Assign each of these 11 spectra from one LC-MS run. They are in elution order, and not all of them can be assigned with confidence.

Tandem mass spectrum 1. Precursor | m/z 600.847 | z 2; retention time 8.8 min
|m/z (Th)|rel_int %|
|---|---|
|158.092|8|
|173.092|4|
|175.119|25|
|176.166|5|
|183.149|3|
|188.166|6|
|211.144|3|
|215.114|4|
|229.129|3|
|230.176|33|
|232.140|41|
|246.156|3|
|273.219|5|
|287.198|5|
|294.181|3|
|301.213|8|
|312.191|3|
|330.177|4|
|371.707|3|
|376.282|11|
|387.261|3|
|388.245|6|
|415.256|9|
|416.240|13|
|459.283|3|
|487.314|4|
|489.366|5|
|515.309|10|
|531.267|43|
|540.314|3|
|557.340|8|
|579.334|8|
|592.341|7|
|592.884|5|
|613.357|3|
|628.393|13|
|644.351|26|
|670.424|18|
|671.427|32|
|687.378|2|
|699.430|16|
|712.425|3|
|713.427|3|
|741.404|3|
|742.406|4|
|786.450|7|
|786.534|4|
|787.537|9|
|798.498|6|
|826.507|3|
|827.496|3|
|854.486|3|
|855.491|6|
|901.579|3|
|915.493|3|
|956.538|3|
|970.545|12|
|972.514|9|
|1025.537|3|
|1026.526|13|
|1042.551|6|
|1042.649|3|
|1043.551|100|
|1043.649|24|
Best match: (+229.16)-GEDIPITAR
Conf.: 99%
PTMs: a TMT 6/10/11-plex tag on the N-terminus
From protein: Integration host factor subunit alpha (ihfA, P0A6X9)
Cleavage: one end was not made by the enzyme
Fragment matches:
175.12  y1
246.16  y2
557.34  y5
670.42  y6
416.24  b2
531.27  b3
644.35  b4
741.40  b5
854.49  b6
158.09  y1-NH3
229.13  y2-NH3
330.18  y3-NH3
540.31  y5-NH3
388.25  a2
592.34  prec-NH3^2
294.18  int. PIT-H2O
312.19  int. PIT

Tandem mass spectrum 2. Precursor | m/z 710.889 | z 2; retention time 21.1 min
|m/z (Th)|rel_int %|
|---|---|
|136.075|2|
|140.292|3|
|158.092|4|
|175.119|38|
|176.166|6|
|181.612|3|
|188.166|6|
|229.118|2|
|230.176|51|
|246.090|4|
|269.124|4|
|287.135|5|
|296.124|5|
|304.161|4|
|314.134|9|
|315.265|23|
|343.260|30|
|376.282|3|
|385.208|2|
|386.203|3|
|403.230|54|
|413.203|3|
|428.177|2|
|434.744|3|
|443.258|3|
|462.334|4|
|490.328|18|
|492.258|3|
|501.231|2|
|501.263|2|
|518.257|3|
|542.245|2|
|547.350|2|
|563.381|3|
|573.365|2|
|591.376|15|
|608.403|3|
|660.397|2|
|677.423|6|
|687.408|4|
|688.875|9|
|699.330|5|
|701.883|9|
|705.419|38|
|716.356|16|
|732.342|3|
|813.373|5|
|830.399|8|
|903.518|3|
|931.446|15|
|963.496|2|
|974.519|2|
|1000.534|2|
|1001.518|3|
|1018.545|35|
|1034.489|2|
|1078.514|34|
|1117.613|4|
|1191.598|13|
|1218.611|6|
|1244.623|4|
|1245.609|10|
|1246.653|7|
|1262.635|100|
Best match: (+229.16)-LFTNPTDVER
Conf.: 99%
PTMs: a TMT 6/10/11-plex tag on the N-terminus
From protein: PTS system mannose-specific EIIAB component (manX, P69799)
Cleavage: one end was not made by the enzyme
Fragment matches:
175.12  y1
304.16  y2
403.23  y3
518.26  y4
716.36  y6
830.40  y7
931.45  y8
1078.51  y9
343.26  b1
490.33  b2
591.38  b3
705.42  b4
903.52  b6
1018.55  b7
1117.61  b8
1246.65  b9
158.09  y1-NH3
287.14  y2-NH3
386.20  y3-NH3
501.23  y4-NH3
699.33  y6-NH3
813.37  y7-NH3
573.37  b3-H2O
687.41  b4-H2O
1000.53  b7-H2O
1001.52  b7-NH3
462.33  a2
563.38  a3
677.42  a4
701.88  prec-H2O^2
229.12  int. VE
296.12  int. PTD-H2O
314.13  int. PTD
413.20  int. PTDV
428.18  int. NPTD
542.25  int. PTDVE

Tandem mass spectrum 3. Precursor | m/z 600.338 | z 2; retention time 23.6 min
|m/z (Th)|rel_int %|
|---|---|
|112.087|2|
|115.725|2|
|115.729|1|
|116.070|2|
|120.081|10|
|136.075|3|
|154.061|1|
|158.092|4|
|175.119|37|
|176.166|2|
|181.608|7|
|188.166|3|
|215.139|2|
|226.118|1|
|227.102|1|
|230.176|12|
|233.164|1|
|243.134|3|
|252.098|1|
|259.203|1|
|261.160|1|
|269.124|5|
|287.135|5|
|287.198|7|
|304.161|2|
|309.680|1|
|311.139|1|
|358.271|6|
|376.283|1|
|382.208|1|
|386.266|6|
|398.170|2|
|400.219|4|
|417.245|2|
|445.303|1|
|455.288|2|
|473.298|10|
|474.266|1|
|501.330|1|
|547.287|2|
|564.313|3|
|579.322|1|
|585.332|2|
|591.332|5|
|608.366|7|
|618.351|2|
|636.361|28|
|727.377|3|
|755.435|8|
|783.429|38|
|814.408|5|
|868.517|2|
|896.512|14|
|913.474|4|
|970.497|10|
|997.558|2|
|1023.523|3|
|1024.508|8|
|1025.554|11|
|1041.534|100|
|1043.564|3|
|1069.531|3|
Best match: (+229.16)-GVSYFLER
Conf.: 99%
PTMs: a TMT 6/10/11-plex tag on the N-terminus
From protein: 4-deoxy-L-threo-5-hexosulose-uronate ketol-isomerase (kduI, Q8X6I8)
Cleavage: one end was not made by the enzyme
Fragment matches:
175.12  y1
304.16  y2
417.25  y3
564.31  y4
727.38  y5
814.41  y6
913.47  y7
386.27  b2
473.30  b3
636.36  b4
783.43  b5
896.51  b6
1025.55  b7
158.09  y1-NH3
287.14  y2-NH3
400.22  y3-NH3
547.29  y4-NH3
455.29  b3-H2O
618.35  b4-H2O
358.27  a2
445.30  a3
868.52  a6
997.56  a7
591.33  prec-H2O^2
215.14  int. LE-CO
233.16  int. FL-CO
243.13  int. LE
261.16  int. FL
311.14  int. YF
398.17  int. SYF
112.09  imm. R-NH3
120.08  imm. F
136.08  imm. Y

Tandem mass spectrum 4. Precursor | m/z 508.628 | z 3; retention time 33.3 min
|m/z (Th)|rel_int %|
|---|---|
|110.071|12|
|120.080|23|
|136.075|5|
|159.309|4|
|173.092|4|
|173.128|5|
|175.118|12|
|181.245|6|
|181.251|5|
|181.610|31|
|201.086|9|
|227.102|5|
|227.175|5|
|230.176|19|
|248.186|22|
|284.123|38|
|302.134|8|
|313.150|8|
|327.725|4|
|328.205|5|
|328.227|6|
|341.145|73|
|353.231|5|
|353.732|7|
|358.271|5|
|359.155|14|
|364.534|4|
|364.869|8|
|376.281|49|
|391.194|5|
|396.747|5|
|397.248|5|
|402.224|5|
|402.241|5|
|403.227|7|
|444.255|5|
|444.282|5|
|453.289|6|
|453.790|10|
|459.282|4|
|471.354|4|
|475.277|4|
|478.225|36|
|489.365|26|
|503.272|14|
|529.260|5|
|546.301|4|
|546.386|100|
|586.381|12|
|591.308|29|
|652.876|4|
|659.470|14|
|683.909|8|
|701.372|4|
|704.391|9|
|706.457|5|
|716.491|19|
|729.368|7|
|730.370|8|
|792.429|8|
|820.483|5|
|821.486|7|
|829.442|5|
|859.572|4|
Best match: K(+229.16)IDFSLISSER
Conf.: 85%
Alternative assignments: something unlisted (15%)
PTMs: a TMT 6/10/11-plex tag on K1
From protein: Ribonuclease R (rnr, P21499)
Fragment matches:
175.12  y1
391.19  y3
478.23  y4
591.31  y5
704.39  y6
471.35  b2
586.38  b3
820.48  b5
227.18  b2-H2O^2
402.22  b5-NH3^2
120.08  imm. F

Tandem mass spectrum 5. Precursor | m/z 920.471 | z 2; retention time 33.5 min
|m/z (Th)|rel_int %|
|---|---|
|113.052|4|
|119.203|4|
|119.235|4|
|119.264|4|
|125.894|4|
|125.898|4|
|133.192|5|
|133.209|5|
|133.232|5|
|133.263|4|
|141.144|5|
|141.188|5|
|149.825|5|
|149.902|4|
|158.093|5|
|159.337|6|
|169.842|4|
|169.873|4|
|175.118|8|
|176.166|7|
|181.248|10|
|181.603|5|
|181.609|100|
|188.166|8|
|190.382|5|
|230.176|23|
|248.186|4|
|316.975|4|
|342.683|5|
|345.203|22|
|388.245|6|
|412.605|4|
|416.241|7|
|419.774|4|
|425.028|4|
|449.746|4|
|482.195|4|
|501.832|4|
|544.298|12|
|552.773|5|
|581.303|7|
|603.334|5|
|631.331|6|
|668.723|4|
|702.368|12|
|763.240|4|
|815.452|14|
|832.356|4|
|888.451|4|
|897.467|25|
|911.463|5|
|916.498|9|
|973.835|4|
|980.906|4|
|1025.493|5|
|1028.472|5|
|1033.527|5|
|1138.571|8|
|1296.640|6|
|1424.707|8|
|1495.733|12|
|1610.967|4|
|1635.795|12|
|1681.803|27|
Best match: (+229.16)-DAQSALTVS(+27.99)ETTFGR
Conf.: 75%
Alternative assignments: something unlisted (25%)
Fragment matches:
175.12  y1
581.30  y5
1025.49  y9
1138.57  y10
1296.64  y12
1424.71  y13
1495.73  y14
345.20  b1
416.24  b2
544.30  b3
631.33  b4
702.37  b5
815.45  b6
916.50  b7
158.09  y1-NH3
388.25  a2
603.33  a4
911.46  prec-H2O^2

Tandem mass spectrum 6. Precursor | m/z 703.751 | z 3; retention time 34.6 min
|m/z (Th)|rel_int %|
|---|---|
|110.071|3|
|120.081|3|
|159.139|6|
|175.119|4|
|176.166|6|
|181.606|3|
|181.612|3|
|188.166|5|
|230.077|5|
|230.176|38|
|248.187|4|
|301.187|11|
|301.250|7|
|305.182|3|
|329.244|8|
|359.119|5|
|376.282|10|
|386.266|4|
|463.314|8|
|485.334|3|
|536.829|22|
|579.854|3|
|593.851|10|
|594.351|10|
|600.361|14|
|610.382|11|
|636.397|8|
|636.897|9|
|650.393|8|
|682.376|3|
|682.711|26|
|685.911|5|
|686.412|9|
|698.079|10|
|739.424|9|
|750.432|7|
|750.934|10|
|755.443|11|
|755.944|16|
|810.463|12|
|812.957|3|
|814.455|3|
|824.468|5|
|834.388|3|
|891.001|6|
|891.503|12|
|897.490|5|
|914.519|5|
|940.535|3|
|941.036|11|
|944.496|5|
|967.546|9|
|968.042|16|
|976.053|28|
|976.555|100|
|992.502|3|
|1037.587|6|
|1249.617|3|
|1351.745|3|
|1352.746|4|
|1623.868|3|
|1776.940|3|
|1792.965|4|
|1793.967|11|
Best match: (+229.16)-VGVDK(+229.16)DNLAEFSK(+229.16)
Conf.: 99%
PTMs: a TMT 6/10/11-plex tag on the N-terminus, a TMT 6/10/11-plex tag on K5 and a TMT 6/10/11-plex tag on K13
From protein: D-galactose/methyl-galactoside binding periplasmic protein MglB (mglB, P0AEE5)
Cleavage: one end was not made by the enzyme
Fragment matches:
376.28  y1
463.31  y2
610.38  y3
739.42  y4
810.46  y5
1037.59  y7
755.44  y9^2
812.96  y10^2
891.00  y12^2
329.24  b1
386.27  b2
485.33  b3
600.36  b4
536.83  b6^2
593.85  b7^2
650.39  b8^2
685.91  b9^2
750.43  b10^2
301.25  a1
698.08  prec-NH3^3
120.08  imm. F
594.35  b7^2 iso1
750.93  b10^2 iso1
755.94  y9^2 iso1
891.50  y12^2 iso1

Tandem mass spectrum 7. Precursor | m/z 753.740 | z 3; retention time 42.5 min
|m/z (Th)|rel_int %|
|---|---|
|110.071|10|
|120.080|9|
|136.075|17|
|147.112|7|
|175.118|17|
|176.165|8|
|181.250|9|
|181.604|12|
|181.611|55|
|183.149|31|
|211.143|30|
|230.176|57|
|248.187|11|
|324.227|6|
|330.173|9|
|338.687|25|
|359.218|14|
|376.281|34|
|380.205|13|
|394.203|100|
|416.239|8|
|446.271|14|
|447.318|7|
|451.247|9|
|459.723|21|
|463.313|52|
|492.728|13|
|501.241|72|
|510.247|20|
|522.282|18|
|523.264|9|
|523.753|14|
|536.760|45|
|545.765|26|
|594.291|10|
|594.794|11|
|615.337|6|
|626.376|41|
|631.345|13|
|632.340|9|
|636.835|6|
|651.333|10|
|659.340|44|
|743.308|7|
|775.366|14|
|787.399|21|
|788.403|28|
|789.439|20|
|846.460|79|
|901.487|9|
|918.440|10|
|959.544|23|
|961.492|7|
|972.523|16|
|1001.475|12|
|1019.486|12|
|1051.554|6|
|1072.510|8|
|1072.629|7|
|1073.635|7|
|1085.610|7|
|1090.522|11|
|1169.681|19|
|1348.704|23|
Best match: (+229.16)-EYHQMTAPLIGYYSK(+229.16)
Conf.: 99%
PTMs: a TMT 6/10/11-plex tag on the N-terminus and a TMT 6/10/11-plex tag on K15
From protein: Adenylate kinase (adk, P69442)
Cleavage: one end was not made by the enzyme
Fragment matches:
376.28  y1
463.31  y2
626.38  y3
789.44  y4
846.46  y5
959.54  y6
1072.63  y7
1169.68  y8
359.22  b1
522.28  b2
659.34  b3
330.17  b3^2
787.40  b4
394.20  b4^2
918.44  b5
459.72  b5^2
1019.49  b6
510.25  b6^2
1090.52  b7
545.77  b7^2
594.29  b8^2
1001.48  b6-H2O
501.24  b6-H2O^2
1072.51  b7-H2O
536.76  b7-H2O^2
631.35  a3
183.15  int. PL-CO
211.14  int. PL
324.23  int. PLI
110.07  imm. H
136.08  imm. Y
594.79  b8^2 iso1
1073.64  y7 iso1

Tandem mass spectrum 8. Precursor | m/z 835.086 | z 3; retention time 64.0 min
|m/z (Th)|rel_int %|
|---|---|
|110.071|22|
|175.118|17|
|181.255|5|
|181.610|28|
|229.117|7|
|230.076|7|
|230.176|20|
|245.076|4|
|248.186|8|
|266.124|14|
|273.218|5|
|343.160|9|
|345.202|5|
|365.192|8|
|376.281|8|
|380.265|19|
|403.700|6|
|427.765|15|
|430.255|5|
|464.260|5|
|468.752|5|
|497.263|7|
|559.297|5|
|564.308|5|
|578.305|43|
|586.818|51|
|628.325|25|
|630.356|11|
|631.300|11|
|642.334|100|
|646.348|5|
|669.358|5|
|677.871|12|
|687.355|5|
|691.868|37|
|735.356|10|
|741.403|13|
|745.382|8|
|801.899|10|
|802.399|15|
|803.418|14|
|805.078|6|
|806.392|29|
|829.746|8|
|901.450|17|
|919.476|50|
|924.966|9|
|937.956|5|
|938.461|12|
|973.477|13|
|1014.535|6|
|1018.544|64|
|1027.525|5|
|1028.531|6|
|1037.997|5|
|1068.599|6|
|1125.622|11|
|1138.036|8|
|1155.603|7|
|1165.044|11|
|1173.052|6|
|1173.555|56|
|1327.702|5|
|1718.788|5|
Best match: (+229.16)-AEEAGVDLVEISPNAEPPVC(+57.02)R with a sodium ion in place of a proton (+21.982 Da); the site is not settled
Conf.: 40%
Alternative assignments: something unlisted (60%)
Fragment matches:
175.12  y1
628.33  y5
801.90  y14^2
430.26  b2
559.30  b3
687.36  b5
901.45  b7
1014.54  b8
802.40  y14^2 iso1

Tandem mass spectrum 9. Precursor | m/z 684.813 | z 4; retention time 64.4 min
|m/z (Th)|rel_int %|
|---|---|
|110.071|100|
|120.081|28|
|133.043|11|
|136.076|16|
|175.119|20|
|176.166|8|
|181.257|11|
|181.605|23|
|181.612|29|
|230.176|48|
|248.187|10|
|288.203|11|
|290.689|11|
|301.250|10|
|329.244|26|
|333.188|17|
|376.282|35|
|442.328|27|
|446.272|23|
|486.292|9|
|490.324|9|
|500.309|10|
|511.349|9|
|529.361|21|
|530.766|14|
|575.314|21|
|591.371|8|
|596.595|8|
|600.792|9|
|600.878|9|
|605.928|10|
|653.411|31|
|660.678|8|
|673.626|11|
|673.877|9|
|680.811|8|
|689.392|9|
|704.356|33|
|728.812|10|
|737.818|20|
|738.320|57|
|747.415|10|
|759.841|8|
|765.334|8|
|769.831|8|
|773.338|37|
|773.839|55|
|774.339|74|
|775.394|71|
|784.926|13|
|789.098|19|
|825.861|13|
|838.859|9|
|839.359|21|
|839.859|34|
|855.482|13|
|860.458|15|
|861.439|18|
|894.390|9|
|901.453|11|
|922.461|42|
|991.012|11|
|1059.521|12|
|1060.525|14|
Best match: (+229.16)-VLSC(+57.02)GN(+0.98)GGSHC(+57.02)DAMHFAEELTGR with an M+1 precursor
Conf.: 90%
PTMs: a TMT 6/10/11-plex tag on the N-terminus, carbamidomethylation on C4, deamidation on N6 and carbamidomethylation on C11
From protein: Phosphoheptose isomerase (gmhA, P63225)
Fragment matches:
175.12  y1
333.19  y3
446.27  y4
575.31  y5
704.36  y6
775.39  y7
922.46  y8
1059.52  y9
329.24  b1
442.33  b2
529.36  b3
689.39  b4
861.44  b6
737.82  b12^2
773.34  b13^2
838.86  b14^2
759.84  y13-H2O^2
511.35  b3-H2O
728.81  b12-H2O^2
110.07  imm. H
120.08  imm. F
133.04  imm. C(cam)
738.32  b12^2 iso1
773.84  b13^2 iso1
774.34  b13^2 iso2
839.36  b14^2 iso1
839.86  b14^2 iso2
1060.53  y9 iso1

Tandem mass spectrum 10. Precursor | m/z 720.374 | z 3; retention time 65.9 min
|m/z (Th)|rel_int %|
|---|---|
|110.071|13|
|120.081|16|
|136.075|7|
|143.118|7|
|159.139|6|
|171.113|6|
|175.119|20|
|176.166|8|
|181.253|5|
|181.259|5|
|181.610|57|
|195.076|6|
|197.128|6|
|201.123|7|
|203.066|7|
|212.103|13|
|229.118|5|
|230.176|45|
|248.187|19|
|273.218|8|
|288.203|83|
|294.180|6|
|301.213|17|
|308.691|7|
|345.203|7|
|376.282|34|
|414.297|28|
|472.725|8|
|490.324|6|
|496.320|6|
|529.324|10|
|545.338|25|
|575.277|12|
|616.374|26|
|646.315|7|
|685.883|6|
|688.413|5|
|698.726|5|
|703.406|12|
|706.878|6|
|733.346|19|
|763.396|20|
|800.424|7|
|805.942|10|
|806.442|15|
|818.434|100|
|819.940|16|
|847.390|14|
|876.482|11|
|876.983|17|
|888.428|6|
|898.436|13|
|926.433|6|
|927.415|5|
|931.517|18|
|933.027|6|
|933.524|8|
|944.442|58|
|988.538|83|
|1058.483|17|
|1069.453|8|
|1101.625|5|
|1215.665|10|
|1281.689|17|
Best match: (+229.16)-AIMASDLGLNPNSAGS(+27.99)DIR
Conf.: 85%
Alternative assignments: something unlisted (15%)
PTMs: a TMT 6/10/11-plex tag on the N-terminus and formylation on S16
From protein: Ribosome-recycling factor (frr, P0A807)
Fragment matches:
175.12  y1
288.20  y2
575.28  y5
646.32  y6
733.35  y7
847.39  y8
944.44  y9
472.73  y9^2
1058.48  y10
301.21  b1
414.30  b2
545.34  b3
616.37  b4
703.41  b5
818.43  b6
931.52  b7
988.54  b8
1101.63  b9
1215.67  b10
926.43  y9-H2O
927.42  y9-NH3
800.42  b6-H2O
143.12  int. LG-CO
171.11  int. LG
201.12  int. DL-CO
203.07  int. SD
212.10  int. NP
229.12  int. DL

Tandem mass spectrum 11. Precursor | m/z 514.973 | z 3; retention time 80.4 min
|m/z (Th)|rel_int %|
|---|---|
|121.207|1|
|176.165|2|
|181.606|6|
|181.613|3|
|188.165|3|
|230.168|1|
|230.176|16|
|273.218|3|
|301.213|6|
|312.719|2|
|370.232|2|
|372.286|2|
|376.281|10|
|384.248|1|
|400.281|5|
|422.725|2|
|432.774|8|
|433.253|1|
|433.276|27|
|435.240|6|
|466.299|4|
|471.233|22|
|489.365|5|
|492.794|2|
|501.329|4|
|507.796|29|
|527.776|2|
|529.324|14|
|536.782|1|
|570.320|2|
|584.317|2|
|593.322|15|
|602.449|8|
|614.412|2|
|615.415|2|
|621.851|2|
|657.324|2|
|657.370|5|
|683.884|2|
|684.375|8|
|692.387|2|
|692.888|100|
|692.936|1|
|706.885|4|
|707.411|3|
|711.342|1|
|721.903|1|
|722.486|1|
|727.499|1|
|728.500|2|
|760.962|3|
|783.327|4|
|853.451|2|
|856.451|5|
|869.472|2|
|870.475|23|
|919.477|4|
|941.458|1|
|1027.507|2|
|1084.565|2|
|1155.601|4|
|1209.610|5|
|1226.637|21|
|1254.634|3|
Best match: (+229.16)-AVEFQDILK(+229.16), carrying a sodium ion in place of a proton (+21.982 Da) at an undetermined site
Conf.: 90%
From protein: Aspartate ammonia-lyase (aspA, Q8XDS0)
Fragment matches:
376.28  y1
489.37  y2
602.45  y3
370.23  y4^2
507.80  y6^2
621.85  y8^2
301.21  b1
400.28  b2
529.32  b3
941.46  b6
273.22  a1
372.29  a2
501.33  a3

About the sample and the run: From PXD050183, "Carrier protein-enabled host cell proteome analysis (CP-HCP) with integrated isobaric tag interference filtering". Sample organism: Escherichia coli. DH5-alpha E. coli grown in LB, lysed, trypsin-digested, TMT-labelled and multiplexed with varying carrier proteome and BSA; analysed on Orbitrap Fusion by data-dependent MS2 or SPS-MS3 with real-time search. Sample conditions: strain: DH5-alpha; material: cell lysate digest; medium: LB broth. The proteins were cleaved with trypsin. Instrument = Orbitrap Fusion; fragmentation = HCD.